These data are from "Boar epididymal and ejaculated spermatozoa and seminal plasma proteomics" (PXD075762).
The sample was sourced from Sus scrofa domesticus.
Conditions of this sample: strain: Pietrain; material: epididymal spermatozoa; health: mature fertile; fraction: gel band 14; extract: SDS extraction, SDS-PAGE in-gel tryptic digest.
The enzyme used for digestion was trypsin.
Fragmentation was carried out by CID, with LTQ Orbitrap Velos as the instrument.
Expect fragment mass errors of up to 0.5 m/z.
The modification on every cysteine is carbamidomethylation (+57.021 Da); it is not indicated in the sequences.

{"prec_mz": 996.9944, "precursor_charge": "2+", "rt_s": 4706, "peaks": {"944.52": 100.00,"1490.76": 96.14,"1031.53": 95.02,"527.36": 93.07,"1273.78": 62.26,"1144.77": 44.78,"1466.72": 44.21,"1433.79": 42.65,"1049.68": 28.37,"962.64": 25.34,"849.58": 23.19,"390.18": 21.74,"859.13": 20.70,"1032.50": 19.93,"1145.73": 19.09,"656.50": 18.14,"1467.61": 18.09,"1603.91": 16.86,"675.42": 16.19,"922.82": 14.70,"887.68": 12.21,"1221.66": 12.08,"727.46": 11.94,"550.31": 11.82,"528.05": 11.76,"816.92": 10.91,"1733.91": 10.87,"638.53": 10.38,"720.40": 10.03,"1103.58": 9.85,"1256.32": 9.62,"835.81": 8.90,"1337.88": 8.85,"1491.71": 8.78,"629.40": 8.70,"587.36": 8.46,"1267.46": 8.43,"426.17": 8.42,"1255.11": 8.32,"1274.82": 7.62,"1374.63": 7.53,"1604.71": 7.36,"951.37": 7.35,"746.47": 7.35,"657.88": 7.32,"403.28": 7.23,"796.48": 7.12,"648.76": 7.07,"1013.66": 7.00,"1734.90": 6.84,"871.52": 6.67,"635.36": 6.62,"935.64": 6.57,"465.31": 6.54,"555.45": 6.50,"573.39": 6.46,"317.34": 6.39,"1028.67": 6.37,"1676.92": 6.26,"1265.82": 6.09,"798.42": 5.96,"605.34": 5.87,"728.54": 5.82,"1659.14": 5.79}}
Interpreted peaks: 317.34 is y3 | 527.36 is y5 | 656.50 is y6 | 727.46 is y7 | 887.68 is y8 | 944.52 is y9 | 1031.53 is y10 | 1144.77 is y11 | 1273.78 is y12 | 1433.79 is y13 | 1490.76 is y14 | 1603.91 is y15 | 859.13 is y16^2+ | 390.18 is b3 | 720.40 is b6 | 849.58 is b7 | 962.64 is b8 | 1049.68 is b9 | 1337.88 is b12 | 1466.72 is b13 | 1676.92 is b15 | 1733.91 is b16 | 638.53 is y6-18 | 1013.66 is y10-18 | 728.54 is y7 isotope | 1032.50 is y10 isotope | 1145.73 is y11 isotope | 1274.82 is y12 isotope | 1467.61 is b13 isotope | 1491.71 is y14 isotope | 1734.90 is b16 isotope
Peptide call: FELLGCELSGCAEPLGLK
Posterior probability: 99%
PTMs: only the fixed ones
Calculated monoisotopic mass: 1991.9696 Da
Mass error: +2.3 ppm
Intensity explained: 77%
Bonds covered: 14 of 17
Precursor neutral mass: 1991.974 Da